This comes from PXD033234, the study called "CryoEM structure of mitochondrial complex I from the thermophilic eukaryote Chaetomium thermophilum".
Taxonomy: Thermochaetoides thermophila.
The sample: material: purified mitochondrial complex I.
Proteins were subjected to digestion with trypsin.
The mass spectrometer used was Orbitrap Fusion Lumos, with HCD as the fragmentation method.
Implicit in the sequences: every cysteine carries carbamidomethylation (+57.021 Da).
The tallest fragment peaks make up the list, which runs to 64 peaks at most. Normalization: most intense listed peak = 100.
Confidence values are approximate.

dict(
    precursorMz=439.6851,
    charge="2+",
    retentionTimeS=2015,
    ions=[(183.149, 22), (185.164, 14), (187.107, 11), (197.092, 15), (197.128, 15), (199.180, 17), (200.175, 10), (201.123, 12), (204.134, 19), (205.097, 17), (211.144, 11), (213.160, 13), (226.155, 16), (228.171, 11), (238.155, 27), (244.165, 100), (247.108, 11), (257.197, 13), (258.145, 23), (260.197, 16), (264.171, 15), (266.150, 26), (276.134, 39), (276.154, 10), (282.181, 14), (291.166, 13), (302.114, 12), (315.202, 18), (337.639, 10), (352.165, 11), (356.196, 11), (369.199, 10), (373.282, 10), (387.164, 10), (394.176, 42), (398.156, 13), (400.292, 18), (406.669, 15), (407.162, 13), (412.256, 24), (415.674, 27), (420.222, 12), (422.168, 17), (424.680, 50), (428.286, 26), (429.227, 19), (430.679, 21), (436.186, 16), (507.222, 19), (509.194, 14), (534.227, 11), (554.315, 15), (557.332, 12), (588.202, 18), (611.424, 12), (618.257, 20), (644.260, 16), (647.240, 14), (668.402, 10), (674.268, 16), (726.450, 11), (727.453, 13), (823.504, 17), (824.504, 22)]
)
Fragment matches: prec-H2O²⁺ = 430.679, y_2 = 204.134, b_5 = 588.202, b_2 = 205.097, y_6 = 674.268, y_5-H2O = 509.194, y_3 = 291.166, b_3 = 352.165, y_2-NH3 = 187.107, y_6²⁺ = 337.639
Plausible peptides: {"GFFPDSGK with an aluminium ion in place of three protons (+23.958 Da) (unlocalised)": "doubtful"}